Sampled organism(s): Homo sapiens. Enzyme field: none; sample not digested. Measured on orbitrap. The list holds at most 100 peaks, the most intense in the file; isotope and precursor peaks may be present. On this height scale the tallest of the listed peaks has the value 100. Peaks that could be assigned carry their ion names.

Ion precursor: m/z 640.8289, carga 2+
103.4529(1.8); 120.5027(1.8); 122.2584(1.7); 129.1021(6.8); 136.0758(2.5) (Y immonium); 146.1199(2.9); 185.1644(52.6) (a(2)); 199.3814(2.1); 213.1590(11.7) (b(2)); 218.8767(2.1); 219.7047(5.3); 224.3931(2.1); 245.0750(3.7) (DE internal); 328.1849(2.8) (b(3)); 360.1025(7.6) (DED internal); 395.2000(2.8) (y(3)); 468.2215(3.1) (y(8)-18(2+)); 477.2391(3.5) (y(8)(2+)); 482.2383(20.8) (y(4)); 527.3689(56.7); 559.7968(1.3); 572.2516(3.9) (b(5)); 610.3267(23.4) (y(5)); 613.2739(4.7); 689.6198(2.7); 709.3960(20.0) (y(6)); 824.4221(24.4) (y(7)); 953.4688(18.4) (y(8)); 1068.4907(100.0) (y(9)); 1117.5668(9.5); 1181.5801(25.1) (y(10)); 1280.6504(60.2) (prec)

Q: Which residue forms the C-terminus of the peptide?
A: Residue: tyrosine (Y).

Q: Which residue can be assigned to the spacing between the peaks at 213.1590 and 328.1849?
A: The gap equals 115.0259 and corresponds to aspartate (D), which has a residue mass of 115.0269.

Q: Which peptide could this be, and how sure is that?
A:
1) VIDEDVKSGRY (confidence 99%)

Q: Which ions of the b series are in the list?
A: b2, b3 and b5.

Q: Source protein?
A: Cytospin-A (SPECC1L, Q69YQ0), residues 478 to 488.

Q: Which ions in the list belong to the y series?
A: y3, y4, y5, y6, y7, y8, y9 and y10.